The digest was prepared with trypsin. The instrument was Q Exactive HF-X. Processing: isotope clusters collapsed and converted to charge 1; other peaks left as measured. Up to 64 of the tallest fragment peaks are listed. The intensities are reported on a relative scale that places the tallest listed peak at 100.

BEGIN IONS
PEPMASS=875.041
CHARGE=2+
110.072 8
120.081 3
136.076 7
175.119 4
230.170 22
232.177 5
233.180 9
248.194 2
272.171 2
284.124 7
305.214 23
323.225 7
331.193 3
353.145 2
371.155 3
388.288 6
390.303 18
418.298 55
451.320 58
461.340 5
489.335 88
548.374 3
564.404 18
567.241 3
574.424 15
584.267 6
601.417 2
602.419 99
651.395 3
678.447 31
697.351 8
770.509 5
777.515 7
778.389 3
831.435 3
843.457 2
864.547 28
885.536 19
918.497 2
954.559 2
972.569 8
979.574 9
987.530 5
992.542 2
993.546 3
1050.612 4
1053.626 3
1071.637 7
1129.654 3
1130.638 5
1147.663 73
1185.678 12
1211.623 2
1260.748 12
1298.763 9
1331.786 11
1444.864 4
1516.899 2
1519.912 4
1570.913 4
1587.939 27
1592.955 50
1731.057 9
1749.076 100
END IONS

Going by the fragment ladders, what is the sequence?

The precursor m/z of 875.041 at charge 2+ translates to a neutral mass of 1748.067 Da.

y series, read from the C-terminus, starting from water plus a proton (19.018):
y1 451.320: +432.302 = K(+304.21)
y2 564.404: +113.084 = L/I
y3 678.447: +114.043 = N
y4 777.515: +99.068 = V
y5 864.547: +87.032 = S
y6 979.574: +115.027 = D
y7 1050.612: +71.038 = A
y8 1147.663: +97.051 = P
y9 1260.748: +113.085 = L/I
y10 1331.786: +71.038 = A
Taking the last y ion from MH+ leaves 417.29 = L/I with the terminal +304.21

b series, N-terminal residue first, counted from a proton (1.007):
b1 418.298: +417.291 = L/I with the terminal +304.21
b2 489.335: +71.037 = A
b3 602.419: +113.084 = L/I
b5 770.509: +168.090 = tentatively A + P, order unknown
b6 885.536: +115.027 = D
b7 972.569: +87.033 = S
b8 1071.637: +99.068 = V
b9 1185.678: +114.041 = N
b10 1298.763: +113.085 = L/I
Difference between MH+ less water and the last b ion: 432.30 = K(+304.21)

[TMTpro]-LALPADSVNIK[TMTpro] is the matched peptide, and its calculated mass is 1748.069 Da. Caveat: nothing in these steps tells L from I.

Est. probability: 0.99
Peak assignments:
1749.08: precursor
602.42: b3
489.34: b2
1147.66: y8
451.32: y1
418.30: b1
678.45: y3
864.55: y5
305.21: cleaved tag
885.54: b6
564.40: y2
390.30: a1
574.42: a3
1260.75: y9
1185.68: b9
1331.79: y10
1298.76: b10
979.57: y6
972.57: b7
284.12: internal PAD
777.52: y4
1071.64: b8
584.27: internal PADSVN
1130.64: y8-NH3
770.51: b5
461.34: a2
1050.61: y7
1129.65: y8-H2O
371.16: internal PADS
1053.63: b8-H2O
954.56: b7-H2O